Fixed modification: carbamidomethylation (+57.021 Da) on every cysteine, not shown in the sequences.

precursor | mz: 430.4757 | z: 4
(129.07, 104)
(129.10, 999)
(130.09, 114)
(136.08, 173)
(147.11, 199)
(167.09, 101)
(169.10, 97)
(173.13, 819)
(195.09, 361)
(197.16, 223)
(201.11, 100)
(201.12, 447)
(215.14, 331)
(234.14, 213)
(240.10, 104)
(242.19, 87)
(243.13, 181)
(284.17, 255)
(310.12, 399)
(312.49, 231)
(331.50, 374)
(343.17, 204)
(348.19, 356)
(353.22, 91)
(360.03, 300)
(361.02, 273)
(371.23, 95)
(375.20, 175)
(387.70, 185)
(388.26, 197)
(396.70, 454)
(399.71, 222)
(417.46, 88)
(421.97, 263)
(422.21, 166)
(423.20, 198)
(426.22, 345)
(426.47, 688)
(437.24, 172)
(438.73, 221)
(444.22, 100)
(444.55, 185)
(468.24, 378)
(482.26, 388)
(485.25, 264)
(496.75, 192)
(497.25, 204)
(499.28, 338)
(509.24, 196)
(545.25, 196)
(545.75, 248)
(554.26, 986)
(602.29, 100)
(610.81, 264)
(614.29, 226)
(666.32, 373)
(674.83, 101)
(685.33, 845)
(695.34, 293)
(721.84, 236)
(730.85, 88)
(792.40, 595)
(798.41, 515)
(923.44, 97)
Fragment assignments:
mz,ion
147.11,y1
234.14,y2
348.19,y3
485.25,y4
614.29,y5
685.33,y6
343.17,y6(2+)
798.41,y7
399.71,y7(2+)
468.24,y8(2+)
312.49,y8(3+)
496.75,y9(2+)
331.50,y9(3+)
554.26,y10(2+)
610.81,y11(2+)
674.83,y12(2+)
242.19,b2
371.23,b3
499.28,b4
129.10,y1-H2O
130.09,y1-NH3
545.25,y10-H2O(2+)
545.75,y10-NH3(2+)
602.29,y11-NH3(2+)
666.32,y12-NH3(2+)
730.85,y13-NH3(2+)
353.22,b3-H2O
482.26,b4-NH3
426.22,precursor-NH3(4+)
167.09,int(GH-CO)
195.09,int(GH)
215.14,int(LE-CO)
243.13,int(LE)
310.12,int(DGH)
423.20,int(IDGH)
426.47,precursor-NH3(4+) iso1
497.25,y9(2+) iso1
Candidate: KLEQIDGHIAEHNSK (confidence 99%)
Mods: none
Elemental formula: C73H119N23O25
Monoisotopic mass: 1717.8747 Da
Protein: Structural maintenance of chromosomes protein 4 (SMC4, Q9NTJ3)
Protein positions: 1017-1031
Protein's organism: Homo sapiens
Measured neutral mass: 1717.874 Da

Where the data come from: Sample species: Homo sapiens. Recorded for this sample: run type: fraction series; strain: Hep3B; material: cells; health: hepatocellular carcinoma; method: Q Exactive, data-dependent LC-MS/MS; fraction: fraction 22. Fragmented by HCD.